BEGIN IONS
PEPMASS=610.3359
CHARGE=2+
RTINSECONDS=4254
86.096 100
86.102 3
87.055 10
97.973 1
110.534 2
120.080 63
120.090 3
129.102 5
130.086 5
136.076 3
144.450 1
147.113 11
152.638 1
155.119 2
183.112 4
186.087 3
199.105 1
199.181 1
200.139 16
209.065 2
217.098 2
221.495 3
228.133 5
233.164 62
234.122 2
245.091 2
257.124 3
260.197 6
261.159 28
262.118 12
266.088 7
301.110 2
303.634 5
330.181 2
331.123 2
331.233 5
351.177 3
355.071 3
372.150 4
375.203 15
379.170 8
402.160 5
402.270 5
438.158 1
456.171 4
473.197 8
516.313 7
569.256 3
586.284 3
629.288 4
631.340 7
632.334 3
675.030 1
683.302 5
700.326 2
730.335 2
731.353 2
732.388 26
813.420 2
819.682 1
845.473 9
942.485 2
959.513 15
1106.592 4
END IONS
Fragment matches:
mz,ion
147.113,y1 +K
260.197,y2 +I
331.233,y3 +A
402.270,y4 +A
516.313,y5 +N
631.340,y6 +D
732.388,y7 +T
845.473,y8 +I
959.513,y9 +N
1106.592,y10 +F
261.159,b2 +IF
375.203,b3 +N
129.102,y1-H2O
130.086,y1-NH3
233.164,a2
186.087,int. NA
200.139,int. NI-CO
228.133,int. NI
234.122,int. FN-CO
257.124,int. NAA
262.118,int. FN
331.123,int. TDN
372.150,int. DNAA
402.160,int. TDNA
86.096,immonium L/I
87.055,immonium N
120.080,immonium F
Match: IFNITDNAAIK
Certainty: firm, 99%
Modifications: none | Calculated mass: 1218.6608 Da | Precursor error: -2.9 ppm | Share of listed intensity explained: 80% | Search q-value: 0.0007 | From protein: Large ribosomal subunit protein uL3m (MRPL3, P09001) | Species: Homo sapiens | Neutral mass: 1218.657 Da

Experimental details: The study covers Caenorhabditis elegans and Homo sapiens. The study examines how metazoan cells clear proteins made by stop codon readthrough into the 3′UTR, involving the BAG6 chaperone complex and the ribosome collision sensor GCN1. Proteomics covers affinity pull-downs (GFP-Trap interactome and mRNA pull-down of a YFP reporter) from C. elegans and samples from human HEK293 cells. Digestion: trypsin. The instrument was Q Exactive HF, and the fragmentation method was HCD.